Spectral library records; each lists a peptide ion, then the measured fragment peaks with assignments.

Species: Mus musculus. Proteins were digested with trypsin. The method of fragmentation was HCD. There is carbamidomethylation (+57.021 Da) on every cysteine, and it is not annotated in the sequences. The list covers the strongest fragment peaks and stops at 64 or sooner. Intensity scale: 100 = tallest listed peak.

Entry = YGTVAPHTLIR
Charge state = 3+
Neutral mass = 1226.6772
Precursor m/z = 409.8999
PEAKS
136.076; 100.0 [imm(Y)] / 736.446; 64.1 [y6] / 173.437; 42.4 / 576.289; 33.0 / 502.338; 31.3 [y4] / 310.221; 24.1 / 240.134; 22.2 / 807.485; 21.4 [y7] / 639.395; 19.6 [y5] / 482.239; 19.4 /
175.119; 18.8 [y1] / 320.200; 17.5 [y5^2] / 235.119; 16.4 [int. PH] / 220.155; 16.1 / 707.330; 14.3 / 311.196; 13.7 [y5-18^2] / 169.134; 12.3 / 260.085; 9.2 / 148.076; 9.2 / 130.086; 9.0 /
173.128; 9.0 / 401.285; 8.8 [y3] / 602.410; 8.8 / 368.729; 8.4 [y6^2] / 147.044; 7.7 / 136.065; 7.3 / 251.149; 7.0 / 217.138; 7.0 / 212.139; 6.6 / 352.233; 6.5 /
896.673; 6.5 / 383.968; 5.9 / 268.132; 5.7 / 239.583; 5.5 / 177.293; 5.1 / 166.061; 5.0 / 131.081; 4.2 / 146.276; 4.1
END
Assignment confidence: 0.99

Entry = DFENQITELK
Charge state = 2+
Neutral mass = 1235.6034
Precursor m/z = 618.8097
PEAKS
235.108; 100.0 [a2] / 173.438; 87.3 / 845.470; 31.8 [y7] / 490.287; 31.8 [y4] / 120.081; 24.6 [imm(F)] / 974.516; 23.9 [y8] / 263.103; 18.5 [b2] / 596.354; 17.4 / 260.198; 16.0 [y2] / 897.521; 14.2 /
603.377; 14.0 [y5] / 175.087; 11.2 / 583.310; 9.7 / 634.248; 9.6 [b5] / 147.113; 9.6 [y1] / 243.109; 9.6 [int. NQ] / 474.279; 9.3 / 371.232; 8.9 [y3-18] / 854.437; 8.4 / 1032.541; 7.8 /
329.619; 7.0 / 231.096; 6.8 [int. TE] / 264.176; 6.5 / 356.190; 6.4 / 130.087; 6.0 [y1-17] / 124.333; 5.9 / 136.074; 5.8 / 129.102; 5.6 [y1-18] / 151.351; 4.8
END
Assignment confidence: 0.99